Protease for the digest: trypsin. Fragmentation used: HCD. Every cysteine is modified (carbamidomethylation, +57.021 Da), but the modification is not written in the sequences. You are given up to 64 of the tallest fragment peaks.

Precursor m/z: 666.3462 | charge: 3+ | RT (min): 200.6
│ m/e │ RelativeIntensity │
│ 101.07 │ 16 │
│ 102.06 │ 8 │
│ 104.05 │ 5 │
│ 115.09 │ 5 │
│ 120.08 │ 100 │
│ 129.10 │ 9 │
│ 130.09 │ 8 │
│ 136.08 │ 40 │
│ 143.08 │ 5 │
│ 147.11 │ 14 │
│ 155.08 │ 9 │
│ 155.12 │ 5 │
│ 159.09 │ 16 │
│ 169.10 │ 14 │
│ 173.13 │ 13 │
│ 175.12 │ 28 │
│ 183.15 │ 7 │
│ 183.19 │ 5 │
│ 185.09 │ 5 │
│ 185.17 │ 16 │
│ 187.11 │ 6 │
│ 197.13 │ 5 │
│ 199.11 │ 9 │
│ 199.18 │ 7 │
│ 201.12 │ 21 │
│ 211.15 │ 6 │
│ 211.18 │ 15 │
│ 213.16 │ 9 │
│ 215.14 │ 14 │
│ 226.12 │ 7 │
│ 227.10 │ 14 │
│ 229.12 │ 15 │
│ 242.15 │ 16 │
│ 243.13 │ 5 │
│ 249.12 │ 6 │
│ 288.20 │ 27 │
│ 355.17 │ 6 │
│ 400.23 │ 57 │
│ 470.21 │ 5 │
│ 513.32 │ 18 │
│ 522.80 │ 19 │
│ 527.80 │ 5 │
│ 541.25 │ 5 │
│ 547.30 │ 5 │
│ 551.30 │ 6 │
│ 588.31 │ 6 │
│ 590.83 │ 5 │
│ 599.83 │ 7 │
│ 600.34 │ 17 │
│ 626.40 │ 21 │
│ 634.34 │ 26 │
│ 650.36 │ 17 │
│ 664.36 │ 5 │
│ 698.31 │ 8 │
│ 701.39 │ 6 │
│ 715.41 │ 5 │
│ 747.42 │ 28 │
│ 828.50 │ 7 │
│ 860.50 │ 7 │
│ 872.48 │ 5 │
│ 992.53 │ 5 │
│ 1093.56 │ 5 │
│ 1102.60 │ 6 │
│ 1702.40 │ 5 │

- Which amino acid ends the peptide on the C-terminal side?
  It is arginine (R).

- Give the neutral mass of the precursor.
  It is 1996.017 Da, since (m/z − 1.00728) × 3 gives that value.

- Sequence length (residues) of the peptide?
  The peptide is 18 residues long.

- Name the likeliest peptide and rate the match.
  LDDPAWTPGPSLLSLQMR
ID confidence: high

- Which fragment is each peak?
  y6 (747.42); y1 (175.12); y5 (634.34); a2 (201.12); y9^2 (522.80); y12^2 (650.36); imm Q (101.07); imm W (159.09); b2 (229.12); b6 (698.31); y7 (860.50); y11^2 (599.83); internal PAW (355.17); y10^2 (551.30); y11-H2O^2 (590.83); imm M (104.05); y4 (547.30)